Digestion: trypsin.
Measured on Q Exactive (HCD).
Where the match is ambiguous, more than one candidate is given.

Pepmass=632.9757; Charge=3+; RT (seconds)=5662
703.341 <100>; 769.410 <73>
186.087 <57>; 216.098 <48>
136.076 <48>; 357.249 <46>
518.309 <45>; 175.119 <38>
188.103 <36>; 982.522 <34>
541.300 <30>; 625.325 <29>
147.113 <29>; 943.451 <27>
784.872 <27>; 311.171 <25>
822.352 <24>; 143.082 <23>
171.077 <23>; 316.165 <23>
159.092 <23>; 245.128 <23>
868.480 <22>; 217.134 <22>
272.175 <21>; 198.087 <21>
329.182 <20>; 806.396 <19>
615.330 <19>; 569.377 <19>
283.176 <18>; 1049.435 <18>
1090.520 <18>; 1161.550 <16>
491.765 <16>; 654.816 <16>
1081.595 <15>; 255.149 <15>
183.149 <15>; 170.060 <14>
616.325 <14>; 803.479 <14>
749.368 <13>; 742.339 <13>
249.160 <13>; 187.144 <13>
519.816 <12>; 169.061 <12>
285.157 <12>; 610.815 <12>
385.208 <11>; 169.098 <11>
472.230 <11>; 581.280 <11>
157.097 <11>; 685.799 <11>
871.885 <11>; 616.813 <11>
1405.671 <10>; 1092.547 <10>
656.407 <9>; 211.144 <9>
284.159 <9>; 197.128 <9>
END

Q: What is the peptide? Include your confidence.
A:
* NTLYPFAFHC(cam)TGMPIK [high]

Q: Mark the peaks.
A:
* 703.341 = y12(2+)
* 216.098 = b2
* 136.076 = Y immonium
* 357.249 = y3
* 188.103 = a2
* 147.113 = y1
* 943.451 = y8
* 784.872 = y13(2+)
* 311.171 = b3-H2O
* 316.165 = PFA internal
* 198.087 = b2-H2O
* 329.182 = b3
* 806.396 = y7
* 1090.520 = y9
* 1161.550 = y10
* 654.816 = y11(2+)
* 472.230 = y8(2+)
* 581.280 = y10(2+)
* 1405.671 = y12